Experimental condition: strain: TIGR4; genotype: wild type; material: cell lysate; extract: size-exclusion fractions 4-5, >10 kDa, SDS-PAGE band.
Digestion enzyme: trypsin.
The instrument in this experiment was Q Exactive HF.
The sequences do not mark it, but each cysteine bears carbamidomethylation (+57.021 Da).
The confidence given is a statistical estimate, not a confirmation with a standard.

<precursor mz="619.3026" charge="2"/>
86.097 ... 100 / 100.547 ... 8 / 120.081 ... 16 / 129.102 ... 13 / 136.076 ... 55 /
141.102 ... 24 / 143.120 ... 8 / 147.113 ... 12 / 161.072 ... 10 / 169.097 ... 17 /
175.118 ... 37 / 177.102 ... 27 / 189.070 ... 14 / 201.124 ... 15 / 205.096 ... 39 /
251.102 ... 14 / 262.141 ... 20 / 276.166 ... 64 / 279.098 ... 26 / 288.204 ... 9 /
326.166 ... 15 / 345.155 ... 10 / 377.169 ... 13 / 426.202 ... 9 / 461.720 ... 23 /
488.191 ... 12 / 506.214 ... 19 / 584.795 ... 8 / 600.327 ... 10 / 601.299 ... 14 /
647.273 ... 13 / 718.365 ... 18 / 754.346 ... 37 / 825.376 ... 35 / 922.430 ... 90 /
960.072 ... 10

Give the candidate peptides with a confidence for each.
1. YDLQVLEDDK	99%

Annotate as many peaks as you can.
86.097  L/I immonium
136.076  Y immonium
279.098  b2
262.141  y2
506.214  y4
718.365  y6
251.102  a2
601.299  b5-H2O
377.169  y3
129.102  y1-H2O
147.113  y1

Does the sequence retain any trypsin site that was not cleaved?
No missed cleavages.